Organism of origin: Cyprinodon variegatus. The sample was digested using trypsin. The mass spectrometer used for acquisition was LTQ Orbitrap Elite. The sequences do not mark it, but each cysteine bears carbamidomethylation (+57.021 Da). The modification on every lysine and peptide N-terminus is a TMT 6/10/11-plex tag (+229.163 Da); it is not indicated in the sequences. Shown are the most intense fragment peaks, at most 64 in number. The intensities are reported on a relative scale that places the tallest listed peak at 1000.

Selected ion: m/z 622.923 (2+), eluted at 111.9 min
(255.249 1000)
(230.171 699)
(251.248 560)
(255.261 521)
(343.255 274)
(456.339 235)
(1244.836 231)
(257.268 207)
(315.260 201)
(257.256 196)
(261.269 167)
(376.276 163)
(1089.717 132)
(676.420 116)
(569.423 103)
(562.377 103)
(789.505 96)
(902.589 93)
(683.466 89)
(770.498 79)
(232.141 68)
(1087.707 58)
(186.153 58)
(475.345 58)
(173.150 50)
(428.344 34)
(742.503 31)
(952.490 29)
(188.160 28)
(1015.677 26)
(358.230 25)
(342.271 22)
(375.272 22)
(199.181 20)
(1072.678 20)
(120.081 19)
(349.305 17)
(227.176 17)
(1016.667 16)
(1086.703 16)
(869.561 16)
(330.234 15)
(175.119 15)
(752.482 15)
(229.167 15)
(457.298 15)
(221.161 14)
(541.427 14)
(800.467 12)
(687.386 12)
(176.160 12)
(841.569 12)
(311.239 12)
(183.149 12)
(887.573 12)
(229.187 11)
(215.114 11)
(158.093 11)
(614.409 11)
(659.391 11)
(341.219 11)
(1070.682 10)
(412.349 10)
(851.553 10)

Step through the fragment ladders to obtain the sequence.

A precursor at m/z 622.923 with charge 2+ means a neutral mass of 1243.831 Da.

y series, reading in from the C-terminus, initial value water plus a proton (19.018):
y1 376.276: +357.258 = K(+229.16)
y2 475.345: +99.069 = V
y3 562.377: +87.032 = S
y4 676.420: +114.043 = N
y5 789.505: +113.085 = L/I
y6 902.589: +113.084 = L/I
Spacing between the final y ion and MH+: 342.25 = L/I with the terminal +229.16

Take a proton (1.007) as the start and read the b series from the N-terminus:
b1 343.255: +342.248 = L/I with the terminal +229.16
b2 456.339: +113.084 = L/I
b3 569.423: +113.084 = L/I
b4 683.466: +114.043 = N
b5 770.498: +87.032 = S
b6 869.561: +99.063 = V
From the last b ion to the whole peptide (MH+, less water): 357.27 = K(+229.16)

Peptide: ILLNSVK | calculated mass: 1243.827 Da. The ladders do not distinguish L from I.

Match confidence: 99%
Annotation: cleaved tag = 230.171, b_1 = 343.255, b_2 = 456.339, precursor = 1244.836, a_1 = 315.260, y_1 = 376.276, y_4 = 676.420, b_3 = 569.423, y_3 = 562.377, y_5 = 789.505, y_6 = 902.589, b_4 = 683.466, b_5 = 770.498, y_2 = 475.345, a_2 = 428.344, a_5 = 742.503, b_6 = 869.561, b_5-H2O = 752.482, a_3 = 541.427, a_6 = 841.569, precursor-NH3(2+) = 614.409, y_4-NH3 = 659.391, int. LLN = 341.219, b_6-H2O = 851.553